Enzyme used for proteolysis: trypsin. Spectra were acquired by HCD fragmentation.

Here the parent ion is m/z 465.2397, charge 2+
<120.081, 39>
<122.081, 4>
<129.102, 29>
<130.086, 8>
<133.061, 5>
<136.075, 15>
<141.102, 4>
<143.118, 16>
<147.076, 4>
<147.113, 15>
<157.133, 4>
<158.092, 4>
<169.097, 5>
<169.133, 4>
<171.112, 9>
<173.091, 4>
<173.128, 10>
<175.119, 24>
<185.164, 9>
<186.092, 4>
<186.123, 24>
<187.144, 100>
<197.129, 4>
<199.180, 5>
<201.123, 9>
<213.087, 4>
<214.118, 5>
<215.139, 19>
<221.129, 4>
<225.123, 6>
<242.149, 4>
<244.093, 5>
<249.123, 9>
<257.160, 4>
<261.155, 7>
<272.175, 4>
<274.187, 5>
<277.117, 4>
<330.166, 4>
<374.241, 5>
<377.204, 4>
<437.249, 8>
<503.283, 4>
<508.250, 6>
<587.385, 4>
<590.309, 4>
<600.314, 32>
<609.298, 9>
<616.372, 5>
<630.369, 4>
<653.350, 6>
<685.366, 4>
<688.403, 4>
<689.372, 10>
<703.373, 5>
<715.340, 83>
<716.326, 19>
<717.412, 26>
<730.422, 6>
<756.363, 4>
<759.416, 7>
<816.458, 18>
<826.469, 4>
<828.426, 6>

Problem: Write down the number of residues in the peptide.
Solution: The peptide is 7 residues long.

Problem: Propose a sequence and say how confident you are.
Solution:
  TLDYYVR - near certain, 99%

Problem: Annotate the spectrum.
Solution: Imm-Y at 136.075; y1-NH3 at 158.092; y1 at 175.119; a2 at 187.144; b2-H2O at 197.129; b2 at 215.139; y2-NH3 at 257.160; y2 at 274.187; b3 at 330.166; y3 at 437.249; y4 at 600.314; y5 at 715.340; y6 at 828.426

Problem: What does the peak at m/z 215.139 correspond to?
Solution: The ion observed at m/z 215.139 is b2. It represents the first 2 residues (TL), charge 1+.

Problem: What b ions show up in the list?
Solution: b2 and b3.

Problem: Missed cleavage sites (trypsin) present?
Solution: Count: 0.